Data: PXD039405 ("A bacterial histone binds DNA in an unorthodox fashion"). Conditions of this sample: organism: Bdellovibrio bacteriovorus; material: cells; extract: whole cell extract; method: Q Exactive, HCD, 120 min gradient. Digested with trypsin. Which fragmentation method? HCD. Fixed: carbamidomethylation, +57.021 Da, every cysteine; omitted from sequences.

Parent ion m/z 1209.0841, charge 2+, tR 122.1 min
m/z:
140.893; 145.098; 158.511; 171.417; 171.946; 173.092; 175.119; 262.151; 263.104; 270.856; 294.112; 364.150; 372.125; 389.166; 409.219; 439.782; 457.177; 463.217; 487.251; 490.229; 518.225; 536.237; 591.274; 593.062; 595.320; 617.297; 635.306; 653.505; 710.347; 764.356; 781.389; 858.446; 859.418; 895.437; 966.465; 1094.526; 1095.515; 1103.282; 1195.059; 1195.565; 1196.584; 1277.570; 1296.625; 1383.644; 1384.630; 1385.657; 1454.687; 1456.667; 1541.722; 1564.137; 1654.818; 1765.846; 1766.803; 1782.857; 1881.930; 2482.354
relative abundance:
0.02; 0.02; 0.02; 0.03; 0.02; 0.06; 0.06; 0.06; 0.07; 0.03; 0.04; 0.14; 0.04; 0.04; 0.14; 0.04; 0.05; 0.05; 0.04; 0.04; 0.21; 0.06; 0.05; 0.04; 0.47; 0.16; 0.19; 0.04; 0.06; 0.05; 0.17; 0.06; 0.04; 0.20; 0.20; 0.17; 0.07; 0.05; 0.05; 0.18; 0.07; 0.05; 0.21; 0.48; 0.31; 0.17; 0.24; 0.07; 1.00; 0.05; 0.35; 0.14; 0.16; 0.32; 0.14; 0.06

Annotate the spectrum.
{"145.098": "a2", "173.092": "b2", "175.119": "y1", "262.151": "y2", "263.104": "int DF", "364.150": "int TDF", "389.166": "b4", "409.219": "y3", "463.217": "int TDFV", "490.229": "int DFVQ", "518.225": "b5-H2O", "536.237": "b5", "595.320": "y5", "617.297": "b6-H2O", "635.306": "b6", "710.347": "y6", "764.356": "y7-NH3", "781.389": "y7", "858.446": "b8-H2O", "859.418": "b8-NH3", "895.437": "y8", "966.465": "y9", "1094.526": "y10", "1195.565": "y11", "1296.625": "y12", "1383.644": "y13", "1454.687": "y14", "1541.722": "y15", "1654.818": "y16", "1765.846": "y17-NH3", "1782.857": "y17", "1881.930": "y18"}

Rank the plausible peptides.
TATDFVQISASTTQANADSVFSR (0.99)

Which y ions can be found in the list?
y1, y2, y3, y5, y6, y7, y8, y9, y10, y11, y12, y13, y14, y15, y16, y17 and y18.

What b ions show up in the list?
b2, b4, b5 and b6.